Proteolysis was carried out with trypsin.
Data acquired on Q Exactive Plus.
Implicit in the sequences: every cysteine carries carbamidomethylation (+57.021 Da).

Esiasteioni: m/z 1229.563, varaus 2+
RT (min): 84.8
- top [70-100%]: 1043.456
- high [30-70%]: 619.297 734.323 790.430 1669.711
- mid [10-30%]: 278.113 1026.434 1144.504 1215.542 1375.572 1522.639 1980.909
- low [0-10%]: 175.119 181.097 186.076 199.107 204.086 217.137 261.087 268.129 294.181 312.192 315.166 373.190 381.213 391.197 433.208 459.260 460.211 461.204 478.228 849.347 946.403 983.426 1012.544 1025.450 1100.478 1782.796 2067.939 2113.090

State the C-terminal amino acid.
R, that is, arginine.

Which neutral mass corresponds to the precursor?
Using (m/z − 1.00728) × 2, the mass is 2457.111 Da.

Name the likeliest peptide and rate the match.
1) YNLSPTIFFCATPPDDGNLCR, 0.99

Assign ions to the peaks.
175.119	y1
619.297	y5
734.323	y6
849.347	y7
946.403	y8
1043.456	y9
1144.504	y10
1215.542	y11
1375.572	y12
1522.639	y13
1669.711	y14
1782.796	y15
1980.909	y17
2067.939	y18
278.113	b2
391.197	b3
478.228	b4
1025.450	y9-H2O
1026.434	y9-NH3
261.087	b2-NH3
373.190	b3-H2O
461.204	b4-NH3
181.097	int. PT-H2O
199.107	int. PT
294.181	int. PTI-H2O
312.192	int. PTI
315.166	int. NLS
459.260	int. PTIF